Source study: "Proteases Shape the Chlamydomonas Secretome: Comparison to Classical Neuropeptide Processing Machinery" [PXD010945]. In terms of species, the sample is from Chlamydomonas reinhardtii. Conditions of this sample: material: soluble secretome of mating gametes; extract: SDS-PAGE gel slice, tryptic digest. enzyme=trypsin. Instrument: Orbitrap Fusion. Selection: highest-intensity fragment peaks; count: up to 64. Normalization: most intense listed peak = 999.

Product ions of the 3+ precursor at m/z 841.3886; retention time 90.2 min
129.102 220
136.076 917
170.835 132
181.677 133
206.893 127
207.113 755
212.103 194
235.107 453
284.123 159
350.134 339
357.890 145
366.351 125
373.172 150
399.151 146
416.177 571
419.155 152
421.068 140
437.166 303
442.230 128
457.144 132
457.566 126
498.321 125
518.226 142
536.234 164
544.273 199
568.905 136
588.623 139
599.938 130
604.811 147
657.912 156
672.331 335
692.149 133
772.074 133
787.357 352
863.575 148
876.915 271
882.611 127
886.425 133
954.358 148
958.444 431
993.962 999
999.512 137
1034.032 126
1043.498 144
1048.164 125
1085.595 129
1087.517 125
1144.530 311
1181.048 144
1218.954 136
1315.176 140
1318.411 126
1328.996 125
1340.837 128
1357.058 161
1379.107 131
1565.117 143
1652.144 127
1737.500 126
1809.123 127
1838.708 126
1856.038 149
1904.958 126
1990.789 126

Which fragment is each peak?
{"416.18": "y4+", "544.27": "y5+", "672.33": "y7+", "787.36": "y8+", "886.43": "y9+", "999.51": "y10+", "876.92": "y16++", "958.44": "y17++", "993.96": "y18++", "1043.50": "y19++", "1144.53": "y21++", "235.11": "b2+", "350.13": "b3+", "437.17": "b4+", "536.23": "b5+", "399.15": "y4-NH3+", "419.16": "b4-H2O+", "518.23": "b5-H2O+", "207.11": "a2+", "212.10": "internal PN", "373.17": "internal ADSV", "136.08": "immonium Y"}

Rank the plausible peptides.
YADSVAYWEEHATIVDGAKPNGE, high, 99%

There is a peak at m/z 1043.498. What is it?
That peak, m/z 1043.498, is y19++: the last 19 residues (VAYWEEHATIVDGAKPNGE), charge 2+.

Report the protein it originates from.
Uncharacterized protein (CHLRE_04g218100v5, A8ISN1), residues 192 to 214.

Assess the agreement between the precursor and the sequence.
Error in ppm: +1.7 (calculated m/z 841.3872).

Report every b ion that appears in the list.
b2, b3, b4 and b5.